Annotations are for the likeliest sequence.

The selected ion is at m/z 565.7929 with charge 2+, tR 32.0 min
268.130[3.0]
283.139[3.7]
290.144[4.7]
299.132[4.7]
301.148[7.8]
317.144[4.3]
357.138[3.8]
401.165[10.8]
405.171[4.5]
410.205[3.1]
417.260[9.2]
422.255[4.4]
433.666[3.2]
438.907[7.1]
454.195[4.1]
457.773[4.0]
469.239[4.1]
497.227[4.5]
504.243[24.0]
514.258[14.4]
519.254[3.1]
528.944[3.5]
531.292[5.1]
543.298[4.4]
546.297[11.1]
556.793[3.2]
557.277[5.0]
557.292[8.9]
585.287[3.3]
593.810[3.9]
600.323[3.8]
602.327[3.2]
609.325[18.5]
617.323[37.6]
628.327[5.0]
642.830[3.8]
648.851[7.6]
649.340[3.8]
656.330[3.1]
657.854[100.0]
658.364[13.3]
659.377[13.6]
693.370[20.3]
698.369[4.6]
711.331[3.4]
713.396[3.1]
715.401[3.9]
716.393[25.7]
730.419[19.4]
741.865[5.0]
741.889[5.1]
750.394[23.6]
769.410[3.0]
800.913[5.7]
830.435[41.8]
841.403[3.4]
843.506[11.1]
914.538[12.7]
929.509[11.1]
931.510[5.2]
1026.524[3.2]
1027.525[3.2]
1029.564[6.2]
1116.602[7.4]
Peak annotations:
b_3-H2O+	283.139
y_2+	290.144
b_3+	301.148
y_3+	405.171
b_5-NH3+	497.227
y_4+	504.243
b_5+	514.258
prec-H2O++	556.793
prec-NH3++	557.277
b_6-H2O+	609.325
y_5+	617.323
y_6-H2O+	698.369
y_6+	716.393
y_7+	830.435
y_8+	929.509
Likeliest peptide: NSVNVIVDDR
Assignment confidence: secure, 99%
Also possible: none found
PTMs: none
Formula: C46H79N15O18
Calculated monoisotopic mass: 1129.5728 Da
Precursor error: -1.3 ppm
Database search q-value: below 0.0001
Protein: Beta-glucosidase (SAMN05444388_104196, A0A1M5MJ83)
Position in protein: 199-208
Precursor neutral mass: 1129.571 Da
Order not shown by the fragments: N1-S2, D9-R10

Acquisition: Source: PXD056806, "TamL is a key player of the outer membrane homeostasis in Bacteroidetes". The material is from Flavobacterium johnsoniae. Sample details: medium: CYE medium. The peptides result from digestion with trypsin. The measurements were made on timsTOF Pro.